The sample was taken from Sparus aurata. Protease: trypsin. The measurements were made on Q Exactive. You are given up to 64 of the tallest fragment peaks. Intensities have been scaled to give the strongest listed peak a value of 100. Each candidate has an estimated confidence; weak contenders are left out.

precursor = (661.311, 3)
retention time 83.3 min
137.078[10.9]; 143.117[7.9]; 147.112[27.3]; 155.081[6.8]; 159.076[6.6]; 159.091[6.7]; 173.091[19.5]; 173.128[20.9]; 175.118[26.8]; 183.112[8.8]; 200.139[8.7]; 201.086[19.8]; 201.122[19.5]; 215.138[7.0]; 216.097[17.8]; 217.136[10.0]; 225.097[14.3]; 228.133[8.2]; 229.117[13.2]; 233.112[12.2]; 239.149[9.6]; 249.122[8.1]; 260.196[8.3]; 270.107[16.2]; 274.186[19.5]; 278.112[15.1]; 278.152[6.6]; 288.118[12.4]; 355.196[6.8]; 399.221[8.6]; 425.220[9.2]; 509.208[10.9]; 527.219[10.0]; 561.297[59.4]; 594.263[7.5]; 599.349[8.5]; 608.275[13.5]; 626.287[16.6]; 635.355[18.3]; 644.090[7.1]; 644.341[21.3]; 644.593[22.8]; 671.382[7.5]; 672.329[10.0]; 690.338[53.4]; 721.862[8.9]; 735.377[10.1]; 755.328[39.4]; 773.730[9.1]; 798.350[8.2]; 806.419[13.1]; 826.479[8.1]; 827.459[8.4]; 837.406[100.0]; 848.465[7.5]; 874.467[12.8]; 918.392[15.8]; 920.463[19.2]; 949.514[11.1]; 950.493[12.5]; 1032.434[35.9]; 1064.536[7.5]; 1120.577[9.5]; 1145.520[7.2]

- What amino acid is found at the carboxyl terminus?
  It is arginine (R).

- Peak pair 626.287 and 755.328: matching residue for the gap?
  That is a gap of 129.041, so it matches glutamate (E) (residue mass 129.043).

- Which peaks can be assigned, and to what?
  837.406 (y7) | 561.297 (y5) | 690.338 (y6) | 755.328 (b7) | 1032.434 (b9) | 175.118 (y1) | 173.128 (int TV-CO) | 201.122 (int TV) | 274.186 (y2) | 626.287 (b6) | 270.107 (int EGT-H2O) | 918.392 (b8) | 278.112 (int YN) | 225.097 (b2) | 608.275 (b6-H2O) | 229.117 (int VE) | 950.493 (y8) | 288.118 (int EGT) | 509.208 (b5-H2O) | 527.219 (b5) | 672.329 (y6-H2O) | 183.112 (int TV-H2O) | 200.139 (int NI-CO) | 228.133 (int NI) | 1064.536 (y9) | 1145.520 (b10) | 159.076 (int GT)

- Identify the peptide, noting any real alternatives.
  SHNSTVEYNIFEGTEVR
Estimated probability: 0.99